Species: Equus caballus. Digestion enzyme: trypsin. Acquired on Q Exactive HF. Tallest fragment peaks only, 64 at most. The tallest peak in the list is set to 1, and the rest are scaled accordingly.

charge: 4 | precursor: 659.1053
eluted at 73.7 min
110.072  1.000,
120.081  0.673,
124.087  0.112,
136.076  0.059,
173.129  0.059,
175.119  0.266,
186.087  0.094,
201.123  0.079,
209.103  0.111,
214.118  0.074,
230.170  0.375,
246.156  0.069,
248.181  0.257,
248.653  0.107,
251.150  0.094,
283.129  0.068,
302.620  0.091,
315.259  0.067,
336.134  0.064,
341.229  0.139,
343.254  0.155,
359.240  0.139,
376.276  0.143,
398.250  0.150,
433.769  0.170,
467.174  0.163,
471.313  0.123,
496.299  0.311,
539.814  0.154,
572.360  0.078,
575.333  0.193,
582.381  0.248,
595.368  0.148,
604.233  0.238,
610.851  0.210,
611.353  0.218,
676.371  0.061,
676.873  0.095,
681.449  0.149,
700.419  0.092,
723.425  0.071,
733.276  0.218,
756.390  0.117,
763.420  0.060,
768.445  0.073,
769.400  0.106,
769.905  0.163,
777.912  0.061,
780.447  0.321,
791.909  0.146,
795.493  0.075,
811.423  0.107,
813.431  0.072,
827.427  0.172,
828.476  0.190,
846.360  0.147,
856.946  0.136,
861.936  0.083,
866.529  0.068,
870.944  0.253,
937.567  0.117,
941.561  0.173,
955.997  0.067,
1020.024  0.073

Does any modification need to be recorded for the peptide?
Yes. Reportable: a TMT 6/10/11-plex tag on the N-terminus.

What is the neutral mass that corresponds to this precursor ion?
Evaluating 4 × (m/z − 1.00728) gives 2632.392 Da.

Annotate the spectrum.
y1 +R at 175.119 | y2 +A at 246.156 | y3 +L at 359.240 | y4 +H at 496.299 | y4^2 at 248.653 | y5 +V at 595.368 | y6 +Q at 723.425 | y7 +G at 780.447 | b1 +[TMT6plex]-L at 343.254 | b10^2 at 756.390 | b11^2 +A at 791.909 | b12^2 +A at 827.427 | b13^2 +S at 870.944 | b15^2 +IG at 955.997 | b16^2 +Q at 1020.024 | y3-H2O at 341.229 | y7-NH3 at 763.420 | b13-H2O^2 at 861.936 | a1 at 315.259 | int(SI-CO) at 173.129 | int(GQ) at 186.087 | int(SI) at 201.123 | int(AAA) at 214.118 | int(HL) at 251.150 | imm. H at 110.072 | imm. F at 120.081 | imm. Y at 136.076 | cleaved tag at 230.170

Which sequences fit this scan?
[TMT6plex]-LEYFEERPFAAASIGQVHLAR (99%)

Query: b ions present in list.
b1, b10, b11, b12, b13, b15 and b16.

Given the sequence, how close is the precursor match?
Against the calculated m/z of 659.1064, the error is -1.7 ppm.